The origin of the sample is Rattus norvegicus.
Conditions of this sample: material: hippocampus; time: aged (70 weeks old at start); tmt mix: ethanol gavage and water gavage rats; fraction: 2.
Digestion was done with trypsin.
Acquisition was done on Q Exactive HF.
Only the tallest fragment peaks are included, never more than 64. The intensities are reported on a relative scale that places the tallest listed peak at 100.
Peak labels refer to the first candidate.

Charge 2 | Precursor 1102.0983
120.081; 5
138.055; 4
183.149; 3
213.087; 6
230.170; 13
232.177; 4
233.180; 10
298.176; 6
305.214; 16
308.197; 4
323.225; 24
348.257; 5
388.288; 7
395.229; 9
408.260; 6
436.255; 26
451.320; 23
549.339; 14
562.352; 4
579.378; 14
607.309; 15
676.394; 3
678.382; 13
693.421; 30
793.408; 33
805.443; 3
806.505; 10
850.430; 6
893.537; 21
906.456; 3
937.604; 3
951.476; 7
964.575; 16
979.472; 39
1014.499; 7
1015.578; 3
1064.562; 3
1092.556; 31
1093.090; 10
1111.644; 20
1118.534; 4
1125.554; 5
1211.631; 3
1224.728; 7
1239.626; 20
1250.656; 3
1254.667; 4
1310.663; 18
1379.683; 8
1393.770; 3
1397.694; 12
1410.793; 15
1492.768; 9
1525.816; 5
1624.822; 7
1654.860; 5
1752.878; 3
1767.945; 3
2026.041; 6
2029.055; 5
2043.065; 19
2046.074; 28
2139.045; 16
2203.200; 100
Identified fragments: 451.320 is y1 +K[+304.2071], 579.378 is y2 +Q, 693.421 is y3 +N, 806.505 is y4 +I, 893.537 is y5 +S, 964.575 is y6 +A, 1111.644 is y7 +F, 1224.728 is y8 +I, 1410.793 is y10 +GE, 1525.816 is y11 +D, 1654.860 is y12 +E, 1767.945 is y13 +I, 436.255 is b1 +[+304.2071]-M, 549.339 is b2 +I, 678.382 is b3 +E, 793.408 is b4 +D, 850.430 is b5 +G, 979.472 is b6 +E, 1092.556 is b7 +I, 1239.626 is b8 +F, 1310.663 is b9 +A, 1397.694 is b10 +S, 1624.822 is b12 +IN, 1752.878 is b13 +Q, 562.352 is y2-17, 676.394 is y3-17, 1393.770 is y10-17, 1379.683 is b10-18, 1492.768 is b11-18, 408.260 is a1, 951.476 is a6, 1064.562 is a7, 1211.631 is a8, 1093.090 is precursor-18(2+), 2203.200 is precursor, 120.081 is imm F, 305.214 is whole tag
First choice: [+304.2071]-MIEDGEIFASINQK[+304.2071]
Confidence: 0.99
Mass error: -1.4 ppm; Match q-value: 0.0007; From protein: COP9 signalosome complex subunit 3 (Cops3, Q68FW9); Position in protein: 341-354; Species: Rattus norvegicus; Precursor neutral mass: 2202.182 Da; Cleavage: one end was not made by the enzyme; Residues the ladder does not order: none